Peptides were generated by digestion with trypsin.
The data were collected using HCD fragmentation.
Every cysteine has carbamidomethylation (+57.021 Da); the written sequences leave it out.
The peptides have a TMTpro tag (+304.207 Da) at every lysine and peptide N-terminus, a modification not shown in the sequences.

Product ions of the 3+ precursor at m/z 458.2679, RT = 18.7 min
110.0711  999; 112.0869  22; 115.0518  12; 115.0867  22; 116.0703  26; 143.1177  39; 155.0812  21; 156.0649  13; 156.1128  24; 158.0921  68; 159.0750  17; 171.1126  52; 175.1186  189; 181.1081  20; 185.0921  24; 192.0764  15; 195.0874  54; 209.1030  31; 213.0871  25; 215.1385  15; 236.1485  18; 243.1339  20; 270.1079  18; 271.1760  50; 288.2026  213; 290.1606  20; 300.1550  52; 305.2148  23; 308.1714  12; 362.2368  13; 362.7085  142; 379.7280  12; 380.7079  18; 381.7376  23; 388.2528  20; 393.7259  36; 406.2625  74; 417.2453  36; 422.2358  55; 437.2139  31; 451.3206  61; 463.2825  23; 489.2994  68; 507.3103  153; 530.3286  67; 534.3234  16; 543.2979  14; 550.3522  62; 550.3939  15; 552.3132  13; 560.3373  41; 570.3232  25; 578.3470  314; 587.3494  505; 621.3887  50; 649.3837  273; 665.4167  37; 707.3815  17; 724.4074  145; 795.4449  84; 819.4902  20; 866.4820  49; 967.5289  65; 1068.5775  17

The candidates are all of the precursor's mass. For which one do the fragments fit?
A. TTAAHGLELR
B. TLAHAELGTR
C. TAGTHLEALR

Choice A (TTAAHGLELR). The b and y ion matches total 17 for A, 3 for B and 6 for C.

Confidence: very strong
Matched peaks:
110.0711  immonium H
112.0869  immonium R-NH3
143.1177  internal GL-CO
158.0921  y1-NH3
171.1126  internal GL
175.1186  y1
181.1081  internal AH-CO
195.0874  internal HG
209.1030  internal AH
215.1385  internal LE-CO
243.1339  internal LE
271.1760  y2-NH3
288.2026  y2
300.1550  internal GLE
305.2148  cleaved tag
308.1714  internal HGL
362.7085  y6(2+)
393.7259  b5(2+)
406.2625  b1
417.2453  y3
422.2358  b6(2+)
437.2139  internal HGLE
489.2994  b2-H2O
507.3103  b2
530.3286  y4
543.2979  b8(2+)
550.3522  a3
560.3373  b3-H2O
570.3232  y5-NH3
578.3470  b3
587.3494  y5
621.3887  a4
649.3837  b4
707.3815  y6-NH3
724.4074  y6
795.4449  y7
866.4820  y8
967.5289  y9